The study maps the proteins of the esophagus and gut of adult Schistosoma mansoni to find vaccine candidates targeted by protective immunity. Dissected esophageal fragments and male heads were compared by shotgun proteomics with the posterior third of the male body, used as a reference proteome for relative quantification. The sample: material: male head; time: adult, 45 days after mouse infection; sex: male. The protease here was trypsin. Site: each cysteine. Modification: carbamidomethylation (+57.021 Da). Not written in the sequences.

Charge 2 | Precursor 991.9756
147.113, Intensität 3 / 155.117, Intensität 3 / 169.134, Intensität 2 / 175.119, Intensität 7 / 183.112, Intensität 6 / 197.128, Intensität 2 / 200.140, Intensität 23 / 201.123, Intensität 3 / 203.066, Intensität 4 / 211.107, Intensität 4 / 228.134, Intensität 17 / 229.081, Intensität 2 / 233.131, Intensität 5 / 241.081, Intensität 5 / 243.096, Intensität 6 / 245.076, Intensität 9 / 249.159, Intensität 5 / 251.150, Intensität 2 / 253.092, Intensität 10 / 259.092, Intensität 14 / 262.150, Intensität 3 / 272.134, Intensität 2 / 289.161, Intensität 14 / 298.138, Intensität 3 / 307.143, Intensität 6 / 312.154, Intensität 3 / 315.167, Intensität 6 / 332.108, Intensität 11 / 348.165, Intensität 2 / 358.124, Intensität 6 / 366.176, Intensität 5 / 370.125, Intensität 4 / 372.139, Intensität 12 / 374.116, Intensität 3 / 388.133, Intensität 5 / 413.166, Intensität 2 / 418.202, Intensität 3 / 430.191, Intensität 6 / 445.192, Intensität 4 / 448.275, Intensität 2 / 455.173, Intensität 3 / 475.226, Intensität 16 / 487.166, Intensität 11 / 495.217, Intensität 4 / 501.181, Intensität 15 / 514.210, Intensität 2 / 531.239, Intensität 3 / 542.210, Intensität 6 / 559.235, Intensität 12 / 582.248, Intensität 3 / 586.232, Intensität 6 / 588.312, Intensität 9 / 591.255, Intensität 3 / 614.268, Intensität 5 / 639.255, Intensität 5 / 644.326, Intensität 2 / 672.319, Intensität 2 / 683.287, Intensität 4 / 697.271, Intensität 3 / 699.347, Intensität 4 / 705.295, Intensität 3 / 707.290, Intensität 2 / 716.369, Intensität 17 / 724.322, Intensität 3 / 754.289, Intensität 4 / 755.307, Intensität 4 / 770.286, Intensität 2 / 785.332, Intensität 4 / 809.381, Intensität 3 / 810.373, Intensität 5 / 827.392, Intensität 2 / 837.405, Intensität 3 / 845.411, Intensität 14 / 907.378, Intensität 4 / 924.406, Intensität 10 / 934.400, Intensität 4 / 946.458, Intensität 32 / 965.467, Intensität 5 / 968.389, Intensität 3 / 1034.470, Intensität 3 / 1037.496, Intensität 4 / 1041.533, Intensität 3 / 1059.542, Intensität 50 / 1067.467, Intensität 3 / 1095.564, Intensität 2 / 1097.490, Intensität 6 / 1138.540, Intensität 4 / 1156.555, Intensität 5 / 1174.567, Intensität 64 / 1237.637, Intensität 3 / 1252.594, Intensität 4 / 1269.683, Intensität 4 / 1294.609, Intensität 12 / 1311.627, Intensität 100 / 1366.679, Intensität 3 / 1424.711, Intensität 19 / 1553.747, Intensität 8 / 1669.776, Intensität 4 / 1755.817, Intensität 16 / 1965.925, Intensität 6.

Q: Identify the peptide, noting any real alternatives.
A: NLSDEIHDLTEQLGEGGR (99%)

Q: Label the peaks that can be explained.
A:
175.119,y1
183.112,internal LS-H2O
200.140,a2
201.123,internal LS
203.066,internal SD
211.107,b2-NH3
228.134,b2
245.076,internal DE
251.150,internal IH
253.092,internal HD
272.134,y3-NH3
289.161,y3
298.138,b3-NH3
315.167,b3
332.108,internal SDE
366.176,internal IHD
413.166,b4-NH3
418.202,y4
430.191,b4
445.192,internal LSDE
475.226,y5
495.217,internal DEIH
531.239,a5
542.210,b5-NH3
559.235,b5
588.312,y6
644.326,a6
672.319,b6
699.347,y7-NH3
716.369,y7
809.381,b7
827.392,y8-H2O
845.411,y8
907.378,b8-NH3
924.406,b8
946.458,y9
1037.496,b9
1041.533,y10-H2O
1059.542,y10
1138.540,b10
1156.555,y11-H2O
1174.567,y11
1294.609,y12-NH3
1311.627,y12
1424.711,y13
1553.747,y14
1755.817,y16

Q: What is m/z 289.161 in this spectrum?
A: The ion y3 gives the peak at m/z 289.161; it corresponds to the last 3 residues (GGR), charge 1+.

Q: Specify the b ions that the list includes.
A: b2, b3, b4, b5, b6, b7, b8, b9 and b10.

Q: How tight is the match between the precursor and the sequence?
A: With a calculated m/z of 991.9743, the error comes to +1.3 ppm.